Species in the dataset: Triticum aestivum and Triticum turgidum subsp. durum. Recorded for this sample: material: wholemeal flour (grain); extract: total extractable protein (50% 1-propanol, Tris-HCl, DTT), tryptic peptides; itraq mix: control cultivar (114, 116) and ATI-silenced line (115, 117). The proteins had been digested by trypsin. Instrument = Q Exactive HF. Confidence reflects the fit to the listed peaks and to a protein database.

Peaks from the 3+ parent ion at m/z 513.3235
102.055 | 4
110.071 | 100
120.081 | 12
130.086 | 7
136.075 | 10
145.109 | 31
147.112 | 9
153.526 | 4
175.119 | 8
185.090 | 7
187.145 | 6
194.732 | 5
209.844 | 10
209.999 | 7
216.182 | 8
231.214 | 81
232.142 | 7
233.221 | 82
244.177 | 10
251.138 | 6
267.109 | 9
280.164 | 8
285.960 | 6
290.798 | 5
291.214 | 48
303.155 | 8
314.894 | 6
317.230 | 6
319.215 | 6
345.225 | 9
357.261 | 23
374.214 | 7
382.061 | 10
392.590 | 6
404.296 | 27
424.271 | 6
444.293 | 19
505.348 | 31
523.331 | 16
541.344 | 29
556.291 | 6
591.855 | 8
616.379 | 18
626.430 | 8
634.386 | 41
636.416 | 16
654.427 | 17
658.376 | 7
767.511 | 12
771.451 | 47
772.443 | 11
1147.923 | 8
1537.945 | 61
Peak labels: imm(E) at 102.055 | imm(H) at 110.071 | intact tag at 145.109 | PS internal at 185.090 | a1 at 216.182 | b1 at 244.177 | HE internal at 267.109 | y1 at 291.214 | b2 at 357.261 | y2 at 404.296 | y3 at 505.348 | b4-H2O at 523.331 | b4 at 541.344 | y4-H2O at 616.379 | a5 at 626.430 | y4 at 634.386 | b5-H2O at 636.416 | b5 at 654.427 | b6 at 767.511 | y5 at 771.451 | precursor at 1537.945
Suggested sequence: (+144.10)-VLPSIIHETLK(+144.10)
Confidence: 99%
Competing matches: nothing close
Modifications: an iTRAQ 4-plex tag on the N-terminus and an iTRAQ 4-plex tag on K11; Calculated mass: 1536.9483 Da; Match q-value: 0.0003; Neutral mass: 1536.949 Da; Order taken from the database: P3-S4